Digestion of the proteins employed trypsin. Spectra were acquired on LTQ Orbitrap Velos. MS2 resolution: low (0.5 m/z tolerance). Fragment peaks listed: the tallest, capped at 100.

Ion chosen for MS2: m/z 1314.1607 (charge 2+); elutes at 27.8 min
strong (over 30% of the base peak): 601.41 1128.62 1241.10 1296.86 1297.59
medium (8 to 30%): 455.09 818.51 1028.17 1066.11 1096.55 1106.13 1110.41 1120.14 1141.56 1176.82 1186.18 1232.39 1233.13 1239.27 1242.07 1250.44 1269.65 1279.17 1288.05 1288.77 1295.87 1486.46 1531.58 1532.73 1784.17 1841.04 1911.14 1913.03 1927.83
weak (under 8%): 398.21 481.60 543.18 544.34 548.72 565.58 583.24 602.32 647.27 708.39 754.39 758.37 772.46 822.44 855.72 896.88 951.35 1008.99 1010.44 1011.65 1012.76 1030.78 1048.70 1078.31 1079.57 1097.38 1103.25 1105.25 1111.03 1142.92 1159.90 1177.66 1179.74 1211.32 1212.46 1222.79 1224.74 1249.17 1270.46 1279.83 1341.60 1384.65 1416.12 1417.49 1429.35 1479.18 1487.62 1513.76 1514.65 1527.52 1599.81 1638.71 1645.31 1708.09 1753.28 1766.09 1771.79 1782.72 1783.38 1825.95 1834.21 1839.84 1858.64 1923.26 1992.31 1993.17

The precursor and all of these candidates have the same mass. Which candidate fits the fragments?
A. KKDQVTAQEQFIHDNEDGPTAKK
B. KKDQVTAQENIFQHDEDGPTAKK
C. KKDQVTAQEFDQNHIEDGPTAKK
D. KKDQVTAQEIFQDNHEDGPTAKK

D, namely KKDQVTAQEIFQDNHEDGPTAKK. The b and y ions that match come to 14 for A, 14 for B, 13 for C and 18 for D.

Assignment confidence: confident, 99%
Fragment assignments: {"y6-18": 583.24, "y6": 601.41, "y6 isotope": 602.32, "b7-17": 754.39, "b9-18": 1010.44, "b9-17": 1011.65, "y10-17": 1079.57, "y10": 1096.55, "y10 isotope": 1097.38, "y20^2+": 1128.62, "b10": 1141.56, "y21^2+": 1186.18, "b22^2+ or y22-18^2+": 1241.10, "y22^2+": 1250.44, "b11": 1288.77, "y13": 1486.46, "y13 isotope": 1487.62, "b13-18": 1513.76, "b13": 1531.58, "y14": 1599.81, "b15": 1782.72, "y16-17": 1839.84, "y17": 1927.83}